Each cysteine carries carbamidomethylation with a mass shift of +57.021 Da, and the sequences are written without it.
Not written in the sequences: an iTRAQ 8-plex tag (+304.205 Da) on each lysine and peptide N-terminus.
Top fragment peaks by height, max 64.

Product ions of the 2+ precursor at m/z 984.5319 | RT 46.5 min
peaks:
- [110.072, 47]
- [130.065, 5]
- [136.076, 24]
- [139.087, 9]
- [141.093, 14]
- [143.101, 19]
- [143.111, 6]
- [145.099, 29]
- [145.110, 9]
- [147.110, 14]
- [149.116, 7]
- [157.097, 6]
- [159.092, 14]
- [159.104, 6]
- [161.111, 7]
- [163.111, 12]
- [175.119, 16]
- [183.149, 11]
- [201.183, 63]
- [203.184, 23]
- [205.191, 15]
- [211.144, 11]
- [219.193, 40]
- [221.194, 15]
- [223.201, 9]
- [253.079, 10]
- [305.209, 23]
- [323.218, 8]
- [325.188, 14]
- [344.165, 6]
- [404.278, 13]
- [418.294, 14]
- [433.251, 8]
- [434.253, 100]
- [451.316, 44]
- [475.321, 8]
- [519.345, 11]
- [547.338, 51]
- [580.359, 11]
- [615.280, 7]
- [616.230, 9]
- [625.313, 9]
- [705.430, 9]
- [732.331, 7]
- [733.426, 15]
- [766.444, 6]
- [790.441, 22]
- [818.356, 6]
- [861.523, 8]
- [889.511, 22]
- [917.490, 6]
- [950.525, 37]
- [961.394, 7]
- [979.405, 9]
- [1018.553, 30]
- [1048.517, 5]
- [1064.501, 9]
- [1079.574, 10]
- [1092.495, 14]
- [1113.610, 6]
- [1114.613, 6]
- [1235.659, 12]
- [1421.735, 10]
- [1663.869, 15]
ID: EIWGVEPSWEK, almost certain, 99%
Modified residues: only the fixed ones
Theoretical neutral mass: 1967.0614 Da
Precursor mass error: -6.2 ppm
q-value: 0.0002
Observed mass: 1967.049 Da
Residues the ladder does not order: P7-S8
Peak identities:
* 451.316 = y(1)
* 580.359 = y(2)
* 766.444 = y(3)
* 950.525 = y(5)
* 1079.574 = y(6)
* 1235.659 = y(8)
* 1421.735 = y(9)
* 434.253 = b(1)
* 547.338 = b(2)
* 733.426 = b(3)
* 790.441 = b(4)
* 889.511 = b(5)
* 1018.553 = b(6)
* 519.345 = a(2)
* 705.430 = a(3)
* 159.092 = immonium W

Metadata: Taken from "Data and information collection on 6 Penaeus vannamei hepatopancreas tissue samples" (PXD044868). The analysed material came from Penaeus vannamei. Shrimp (Penaeus vannamei) were injected with dsRNA against interferon regulatory factor (PvIRF) or control EGFP dsRNA, then infected with white spot syndrome virus 12 h later. Hepatopancreas was collected 12 h after infection, pooled into three subgroups per group, and profiled by iTRAQ quantitative proteomics. Recorded for this sample: material: hepatopancreas; treatment: white spot syndrome virus infection; time: 12 h post infection. Digest: trypsin. Note that the instrument was Q Exactive HF.